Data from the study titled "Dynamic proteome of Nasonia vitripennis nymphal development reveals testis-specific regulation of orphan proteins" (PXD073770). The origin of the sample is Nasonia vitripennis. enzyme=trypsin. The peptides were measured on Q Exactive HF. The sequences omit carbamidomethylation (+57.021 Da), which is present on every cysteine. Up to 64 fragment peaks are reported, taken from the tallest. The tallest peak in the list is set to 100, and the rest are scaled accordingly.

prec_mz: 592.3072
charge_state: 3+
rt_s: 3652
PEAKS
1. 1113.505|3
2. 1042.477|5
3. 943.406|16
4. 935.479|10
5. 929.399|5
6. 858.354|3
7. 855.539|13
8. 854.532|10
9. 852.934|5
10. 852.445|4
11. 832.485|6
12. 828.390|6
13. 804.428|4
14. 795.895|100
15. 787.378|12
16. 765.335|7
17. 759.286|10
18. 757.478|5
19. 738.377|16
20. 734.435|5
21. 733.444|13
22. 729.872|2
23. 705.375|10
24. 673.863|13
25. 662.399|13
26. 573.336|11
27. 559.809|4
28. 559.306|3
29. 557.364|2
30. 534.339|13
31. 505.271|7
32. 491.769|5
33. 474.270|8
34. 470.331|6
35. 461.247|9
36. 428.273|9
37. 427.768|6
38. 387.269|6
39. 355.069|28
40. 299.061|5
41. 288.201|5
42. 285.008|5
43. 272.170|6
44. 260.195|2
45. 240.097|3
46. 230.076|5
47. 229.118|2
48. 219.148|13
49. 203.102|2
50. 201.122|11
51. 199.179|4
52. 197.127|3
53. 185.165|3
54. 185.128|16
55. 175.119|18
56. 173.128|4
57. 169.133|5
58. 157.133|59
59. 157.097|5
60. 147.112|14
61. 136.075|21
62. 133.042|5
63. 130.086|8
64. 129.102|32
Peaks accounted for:
795.895 → y13(2+)
157.133 → a2
175.119 → y1
185.128 → b2
943.406 → b8
738.377 → y12(2+)
662.399 → y5
673.863 → y11(2+)
733.444 → y6
534.339 → y4
787.378 → y13-NH3(2+)
201.122 → int. ID-CO
474.270 → y8(2+)
828.390 → b7
387.269 → y3
1042.477 → b9
852.445 → y14(2+)
1113.505 → b10
729.872 → y12-NH3(2+)
229.118 → int. ID
Possible identities: {"AIDENREDVAQFLVR": "secure, 99%"}
Mods: none; Calculated monoisotopic mass: 1773.9010 Da; Intensity explained: 50%; Backbone bonds with an ion: 11 of 14; Protein: Ankyrin repeat and FYVE domain-containing protein 1 (100119128, A0A7M7IPU0); Precursor neutral mass: 1773.900 Da
Likely also present: IKYPVGTGTPSISPLIK (3+, m/z 591.02): y1 147.112, y2 260.195, y4 470.331, y5 557.364, y7 757.478, y8 854.532